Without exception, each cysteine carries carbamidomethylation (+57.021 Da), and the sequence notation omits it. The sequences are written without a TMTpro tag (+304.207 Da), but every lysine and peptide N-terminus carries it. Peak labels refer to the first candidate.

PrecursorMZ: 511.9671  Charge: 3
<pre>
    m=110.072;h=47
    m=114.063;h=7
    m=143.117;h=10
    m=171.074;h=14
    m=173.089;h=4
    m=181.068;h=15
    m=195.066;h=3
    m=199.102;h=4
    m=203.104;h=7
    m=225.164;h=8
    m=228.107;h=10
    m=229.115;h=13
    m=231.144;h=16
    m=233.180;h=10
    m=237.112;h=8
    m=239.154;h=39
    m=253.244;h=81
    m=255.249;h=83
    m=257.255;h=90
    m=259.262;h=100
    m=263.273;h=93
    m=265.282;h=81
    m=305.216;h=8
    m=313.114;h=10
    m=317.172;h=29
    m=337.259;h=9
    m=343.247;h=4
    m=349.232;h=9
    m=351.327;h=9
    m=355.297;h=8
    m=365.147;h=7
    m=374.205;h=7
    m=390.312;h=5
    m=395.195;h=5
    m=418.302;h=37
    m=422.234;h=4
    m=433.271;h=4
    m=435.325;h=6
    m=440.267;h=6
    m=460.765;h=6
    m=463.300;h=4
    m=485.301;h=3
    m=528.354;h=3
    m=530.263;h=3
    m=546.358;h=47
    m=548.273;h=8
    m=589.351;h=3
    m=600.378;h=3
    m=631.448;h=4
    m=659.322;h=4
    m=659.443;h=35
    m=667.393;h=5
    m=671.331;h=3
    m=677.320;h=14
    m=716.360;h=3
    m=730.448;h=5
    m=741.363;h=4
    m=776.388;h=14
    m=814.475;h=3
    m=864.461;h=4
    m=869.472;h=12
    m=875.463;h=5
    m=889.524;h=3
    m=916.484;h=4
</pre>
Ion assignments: intact tag 305.216, b1 418.302, b2-H2O 528.354, y5-H2O 530.263, b2 546.358, y5 548.273, a3 631.448, y6-H2O 659.322, b3 659.443, y6 677.320, y7 776.388, y8 875.463
Possible peptides:
1. LQLVVESSAQR (prob. 98%)
Modifications: only the fixed ones
Formula: C60[13C]7H117N17[15N]2O21
Monoisotopic mass: 1532.8847 Da
Error: -3.4 ppm
Matched intensity: 16%
Bond coverage: 6 of 10
Order not fixed by the main ion series: S7-R11

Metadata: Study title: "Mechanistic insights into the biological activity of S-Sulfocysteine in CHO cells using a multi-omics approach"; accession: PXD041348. Sample organism: Cricetulus griseus. Sample conditions: run type: fraction series; strain: CHO-K1 GS; material: cells; extract: tryptic peptides, high pH reversed-phase fraction; fraction: fraction 3. Protein cleavage by trypsin. The instrument was timsTOF Pro.